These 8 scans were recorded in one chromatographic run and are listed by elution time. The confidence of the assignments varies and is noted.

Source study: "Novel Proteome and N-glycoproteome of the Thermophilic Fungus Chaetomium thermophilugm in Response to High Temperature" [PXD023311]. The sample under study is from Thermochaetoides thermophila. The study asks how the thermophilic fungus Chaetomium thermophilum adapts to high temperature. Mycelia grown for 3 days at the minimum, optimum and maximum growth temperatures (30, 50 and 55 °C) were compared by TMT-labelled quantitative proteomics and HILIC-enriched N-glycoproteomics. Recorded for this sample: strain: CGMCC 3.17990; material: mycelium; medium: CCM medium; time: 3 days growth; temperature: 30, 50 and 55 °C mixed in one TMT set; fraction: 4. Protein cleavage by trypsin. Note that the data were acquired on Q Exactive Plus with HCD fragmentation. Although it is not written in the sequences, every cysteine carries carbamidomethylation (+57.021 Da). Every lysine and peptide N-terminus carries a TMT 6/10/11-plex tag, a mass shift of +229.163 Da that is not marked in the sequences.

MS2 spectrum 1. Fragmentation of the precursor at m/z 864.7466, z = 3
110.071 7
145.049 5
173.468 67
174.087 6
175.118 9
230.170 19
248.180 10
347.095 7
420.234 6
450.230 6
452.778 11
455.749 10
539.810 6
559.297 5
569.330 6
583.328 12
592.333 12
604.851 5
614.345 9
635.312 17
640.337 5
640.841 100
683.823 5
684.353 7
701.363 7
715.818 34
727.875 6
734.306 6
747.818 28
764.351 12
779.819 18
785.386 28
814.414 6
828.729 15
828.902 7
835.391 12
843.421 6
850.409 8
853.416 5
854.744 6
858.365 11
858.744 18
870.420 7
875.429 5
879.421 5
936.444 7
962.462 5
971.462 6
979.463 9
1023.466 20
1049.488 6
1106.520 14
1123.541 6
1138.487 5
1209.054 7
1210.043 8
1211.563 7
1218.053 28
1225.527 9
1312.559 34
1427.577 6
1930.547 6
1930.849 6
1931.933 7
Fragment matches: 640.84 is b8++, 1312.56 is y13, 785.39 is b11++, 1023.47 is y10, 230.17 is tag ion, 858.74 is precursor-H2O+++, 635.31 is y6, 1106.52 is b18-H2O++, 583.33 is b7++, 764.35 is y7, 835.39 is y8, 452.78 is b4++, 1225.53 is y12, 979.46 is b15++, 175.12 is y1, 828.90 is b12++, 684.35 is b9++, 870.42 is b13-H2O++, 936.44 is y9, 1427.58 is y14, 727.88 is b10++, 539.81 is b6++, 450.23 is y4, 879.42 is b13++, 1138.49 is y11
Candidates:
1. TKSESSSN[+0.9840]SSDSTAEGQSTSR: 99%

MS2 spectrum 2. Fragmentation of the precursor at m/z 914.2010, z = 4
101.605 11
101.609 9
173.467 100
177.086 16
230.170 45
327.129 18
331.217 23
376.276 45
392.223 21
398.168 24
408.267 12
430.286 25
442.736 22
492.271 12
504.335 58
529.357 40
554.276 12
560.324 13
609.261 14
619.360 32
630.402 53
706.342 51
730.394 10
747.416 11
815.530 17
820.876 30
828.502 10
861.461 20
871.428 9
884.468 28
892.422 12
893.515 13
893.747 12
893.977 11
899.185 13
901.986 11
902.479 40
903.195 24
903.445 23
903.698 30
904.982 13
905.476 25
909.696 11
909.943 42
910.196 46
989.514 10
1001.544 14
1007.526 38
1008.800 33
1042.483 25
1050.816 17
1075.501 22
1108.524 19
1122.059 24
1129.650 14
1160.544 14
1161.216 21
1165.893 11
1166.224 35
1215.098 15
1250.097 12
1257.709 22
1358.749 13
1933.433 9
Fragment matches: -
Candidates: unidentified

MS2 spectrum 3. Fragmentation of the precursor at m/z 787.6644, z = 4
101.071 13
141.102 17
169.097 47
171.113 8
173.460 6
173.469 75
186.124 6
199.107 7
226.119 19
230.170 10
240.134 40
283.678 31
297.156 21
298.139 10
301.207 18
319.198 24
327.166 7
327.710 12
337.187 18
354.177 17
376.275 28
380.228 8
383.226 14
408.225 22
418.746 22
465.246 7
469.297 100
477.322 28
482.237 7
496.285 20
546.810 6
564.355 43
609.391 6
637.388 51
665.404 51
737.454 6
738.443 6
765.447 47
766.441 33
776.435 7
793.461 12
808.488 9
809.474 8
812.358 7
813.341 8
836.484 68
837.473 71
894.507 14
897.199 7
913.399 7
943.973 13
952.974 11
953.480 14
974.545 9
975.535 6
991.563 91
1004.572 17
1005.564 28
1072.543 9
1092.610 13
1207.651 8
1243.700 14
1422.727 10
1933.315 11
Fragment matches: 469.30 is b3, 991.56 is y7, 836.48 is b7, 637.39 is b5, 665.40 is y4, 765.45 is b6, 169.10 is PA internal, 564.36 is y3, 240.13 is APA internal, 376.28 is y1, 477.32 is y2, 408.23 is PAPAA internal, 297.16 is PAQ internal, 496.29 is y7++, 226.12 is PQ internal, 337.19 is PAPA internal, 301.21 is b1, 141.10 is PA-CO internal, 354.18 is PQQ internal, 1004.57 is b9, 953.48 is y15++ iso1, 894.51 is y6, 1243.70 is b12, 1092.61 is y8, 943.97 is y15-H2O++, 101.07 is Q immonium, 793.46 is y5, 952.97 is y15++, 230.17 is tag ion, 1072.54 is y18++, 808.49 is a7, 974.55 is y7-NH3, 171.11 is TP-CO internal, 327.17 is PTQ internal, 465.25 is PAPAQ internal, 482.24 is PQQQ internal, 199.11 is TP internal, 776.44 is y5-NH3, 546.81 is y8++, 737.45 is a6, 609.39 is a5
Candidates:
1. APAPAQAPAPAAPQQQSEN[+0.9840]TPTQTSTK: 35%
2. APAPAQAPAPAAPQ[+0.9840]QQSENTPTQTSTK: 20%
3. APAPAQAPAPAAPQQ[+0.9840]QSENTPTQTSTK: 20%
4. APAPAQAPAPAAPQQQ[+0.9840]SENTPTQTSTK: 15%
Too few site-determining ions to place the modification firmly.

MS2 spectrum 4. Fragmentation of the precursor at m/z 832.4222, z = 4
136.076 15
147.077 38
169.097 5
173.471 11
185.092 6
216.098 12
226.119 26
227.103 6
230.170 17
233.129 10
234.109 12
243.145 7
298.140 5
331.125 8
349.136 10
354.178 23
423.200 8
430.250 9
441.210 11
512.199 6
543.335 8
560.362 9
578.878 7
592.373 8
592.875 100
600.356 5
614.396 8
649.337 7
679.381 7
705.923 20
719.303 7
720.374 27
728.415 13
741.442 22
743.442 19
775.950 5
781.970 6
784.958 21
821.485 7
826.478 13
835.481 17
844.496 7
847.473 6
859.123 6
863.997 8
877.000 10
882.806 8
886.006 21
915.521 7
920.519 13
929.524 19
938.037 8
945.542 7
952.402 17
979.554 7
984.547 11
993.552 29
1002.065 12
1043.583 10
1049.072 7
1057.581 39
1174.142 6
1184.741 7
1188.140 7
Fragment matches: 592.88 is b7++, 1057.58 is b16++, 147.08 is y1, 993.55 is b15++, 226.12 is QP internal, 354.18 is QQP internal, 741.44 is b10++, 886.01 is b13++, 784.96 is b11++, 705.92 is b9++, 929.52 is b14++, 835.48 is b12++, 230.17 is tag ion, 952.40 is y8, 136.08 is Y immonium, 728.42 is b5, 920.52 is b14-H2O++, 826.48 is b12-H2O++, 216.10 is y2-H2O, 234.11 is y2, 984.55 is b15-H2O++, 441.21 is SQQP internal, 349.14 is y3, 877.00 is b13-H2O++, 430.25 is b2, 543.34 is b3, 331.13 is y3-H2O, 719.30 is PQQSYN[+0.9840] internal, 1184.74 is b7, 1049.07 is b16-NH3++, 512.20 is y4, 227.10 is PE internal, 298.14 is PEA internal, 600.36 is b4, 775.95 is b11-H2O++
Candidates:
1. AELGQVKPEASTTSQQPYPQQSYN[+0.9840]SQ as its M+1 isotope: 90%

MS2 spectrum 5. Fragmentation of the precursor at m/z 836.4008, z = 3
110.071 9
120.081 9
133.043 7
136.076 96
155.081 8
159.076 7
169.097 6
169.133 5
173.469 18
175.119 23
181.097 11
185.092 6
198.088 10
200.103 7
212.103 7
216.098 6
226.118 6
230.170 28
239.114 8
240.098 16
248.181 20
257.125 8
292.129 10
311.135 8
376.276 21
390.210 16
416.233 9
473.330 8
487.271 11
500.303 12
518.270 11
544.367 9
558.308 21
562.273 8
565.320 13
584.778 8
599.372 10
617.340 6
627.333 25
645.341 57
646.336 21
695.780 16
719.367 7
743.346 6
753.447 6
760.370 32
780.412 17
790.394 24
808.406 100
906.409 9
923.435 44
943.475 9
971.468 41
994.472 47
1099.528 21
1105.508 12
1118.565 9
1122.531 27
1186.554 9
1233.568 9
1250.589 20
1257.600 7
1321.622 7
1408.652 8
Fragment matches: 808.41 is b6, 136.08 is Y immonium, 645.34 is b5, 994.47 is y8, 923.44 is y7, 971.47 is b7, 760.37 is y6, 230.17 is tag ion, 1122.53 is y9, 627.33 is b5-H2O, 790.39 is b6-H2O, 175.12 is y1, 1099.53 is b8, 558.31 is b4, 1250.59 is y10, 780.41 is a6, 390.21 is y3, 1105.51 is y9-NH3, 518.27 is y4, 487.27 is b3, 292.13 is YQ internal, 198.09 is QS-H2O internal, 943.48 is a7, 1233.57 is y10-NH3, 416.23 is b2, 906.41 is y7-NH3, 1186.55 is b9, 257.13 is QQ internal, 1408.65 is y12, 159.08 is AS internal, 1257.60 is b10, 1321.62 is y11, 200.10 is AQ internal, 743.35 is y6-NH3, 216.10 is QS internal
Candidates:
1. GEAASYYQSAQQAYNQQSQR: 99%

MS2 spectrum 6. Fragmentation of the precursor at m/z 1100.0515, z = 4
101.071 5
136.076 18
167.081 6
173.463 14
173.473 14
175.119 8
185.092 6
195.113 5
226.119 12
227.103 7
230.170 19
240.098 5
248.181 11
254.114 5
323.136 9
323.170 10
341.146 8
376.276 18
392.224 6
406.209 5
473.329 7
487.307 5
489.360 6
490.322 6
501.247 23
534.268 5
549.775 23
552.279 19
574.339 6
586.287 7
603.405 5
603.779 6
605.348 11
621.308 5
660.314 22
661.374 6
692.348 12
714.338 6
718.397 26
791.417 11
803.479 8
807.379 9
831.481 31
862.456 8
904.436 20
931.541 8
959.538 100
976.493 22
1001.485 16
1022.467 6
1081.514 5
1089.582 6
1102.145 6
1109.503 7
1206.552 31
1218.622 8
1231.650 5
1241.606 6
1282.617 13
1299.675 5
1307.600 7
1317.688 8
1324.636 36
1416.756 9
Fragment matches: 959.54 is b8, 1324.64 is y11, 831.48 is b7, 718.40 is b6, 549.78 is y9++, 501.25 is y8++, 660.31 is y5, 904.44 is y7, 552.28 is PPQTQ internal, 230.17 is tag ion, 136.08 is Y immonium, 1001.49 is y8, 1282.62 is y22++, 226.12 is QP internal, 323.17 is PPQ internal, 1416.76 is b13, 807.38 is y6, 175.12 is y1, 803.48 is a7, 931.54 is a8, 1317.69 is b12, 586.29 is PSSSVQ internal, 227.10 is PE internal, 1307.60 is y11-NH3, 185.09 is PS internal, 574.34 is b4, 661.37 is b5, 167.08 is PS-H2O internal, 1081.51 is y9-NH3, 195.11 is PP internal, 101.07 is Q immonium, 1299.68 is b12-H2O, 487.31 is b3
Candidates:
1. SGLSSGIQPSSSVQQSAPPQTQPSINNYPEPPPFPEMQR as its M+3 isotope: 85%

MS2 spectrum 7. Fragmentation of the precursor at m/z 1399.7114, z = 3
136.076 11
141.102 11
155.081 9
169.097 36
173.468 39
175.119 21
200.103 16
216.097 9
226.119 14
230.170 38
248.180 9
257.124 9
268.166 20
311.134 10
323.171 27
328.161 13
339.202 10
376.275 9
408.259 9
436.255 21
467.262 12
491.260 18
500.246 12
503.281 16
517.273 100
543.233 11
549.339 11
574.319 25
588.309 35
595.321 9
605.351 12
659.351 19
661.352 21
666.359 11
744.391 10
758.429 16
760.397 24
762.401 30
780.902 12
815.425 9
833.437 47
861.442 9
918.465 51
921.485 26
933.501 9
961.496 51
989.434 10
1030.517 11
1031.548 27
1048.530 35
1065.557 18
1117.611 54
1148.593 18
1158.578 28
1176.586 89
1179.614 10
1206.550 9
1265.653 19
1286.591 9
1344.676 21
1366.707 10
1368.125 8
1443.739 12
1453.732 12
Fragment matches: 517.27 is y5, 1176.59 is b9, 918.47 is y10, 961.50 is b7, 833.44 is b6, 230.17 is tag ion, 169.10 is PA internal, 1048.53 is b8, 588.31 is y6, 762.40 is b5, 1158.58 is b9-H2O, 323.17 is PAGP internal, 1031.55 is y11, 574.32 is b3, 760.40 is y8, 175.12 is y1, 661.35 is b4, 1344.68 is b11, 268.17 is PAV internal, 659.35 is y7, 1265.65 is y13, 1148.59 is a9, 503.28 is b2, 200.10 is AQ internal, 226.12 is QP internal, 328.16 is AQQ internal, 500.25 is y5-NH3, 1443.74 is b12, 1453.73 is y15, 467.26 is PAVAQ internal, 136.08 is Y immonium, 141.10 is PA-CO internal, 1030.52 is b8-H2O, 1366.71 is y14, 744.39 is b5-H2O, 339.20 is PAVA internal, 216.10 is QS internal, 815.43 is b6-H2O, 861.44 is y9, 155.08 is GP internal, 257.12 is QQ internal, 933.50 is a7, 595.32 is PAVAQQ internal
Candidates:
1. SWASTAQSQPAVAQQAPAGPSVTEYSTSFLGTTAAPSSAR as its M+1 isotope: 90%

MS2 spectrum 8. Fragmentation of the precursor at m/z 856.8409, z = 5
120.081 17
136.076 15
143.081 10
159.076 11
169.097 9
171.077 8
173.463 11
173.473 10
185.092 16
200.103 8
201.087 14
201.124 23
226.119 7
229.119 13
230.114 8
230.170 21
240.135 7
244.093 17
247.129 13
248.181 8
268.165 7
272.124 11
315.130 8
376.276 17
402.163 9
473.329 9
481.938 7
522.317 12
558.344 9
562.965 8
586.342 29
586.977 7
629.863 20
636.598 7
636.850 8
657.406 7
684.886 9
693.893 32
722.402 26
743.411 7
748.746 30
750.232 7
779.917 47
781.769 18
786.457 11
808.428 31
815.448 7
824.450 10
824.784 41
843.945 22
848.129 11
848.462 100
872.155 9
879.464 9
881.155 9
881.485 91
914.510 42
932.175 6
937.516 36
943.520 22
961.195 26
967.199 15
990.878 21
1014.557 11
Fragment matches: 848.46 is b18+++, 881.49 is b19+++, 779.92 is b10++, 914.51 is b20+++, 824.78 is b17+++, 693.89 is b8++, 808.43 is b11++, 748.75 is b15+++, 586.34 is b6++, 722.40 is b9++, 943.52 is b21+++, 843.95 is b12++, 990.88 is b23+++, 230.17 is tag ion, 629.86 is b7++, 781.77 is b16+++, 244.09 is QD internal, 967.20 is b22+++, 201.09 is AE internal, 247.13 is y2, 229.12 is y2-H2O, 522.32 is b5++, 1014.56 is b24+++, 272.12 is AAE internal, 159.08 is SA internal, 143.08 is AA internal, 684.89 is b8-H2O++, 879.46 is b13++, 558.34 is AEK internal, 402.16 is SAQD internal, 230.11 is SAA internal, 315.13 is AQD internal, 200.10 is AQ internal
Candidates:
1. KAEQQQSQGN[+0.9840]GAAEKVEAVVSAAAAESTTTSAQDLD as its M+1 isotope: 80%
2. KAEQQQSQGN[+0.9840]GAAEKVEAVVSAAAAESTTTSAQ[+0.9840]DLD: 5%
The extra dalton could be deamidation or an isotope peak.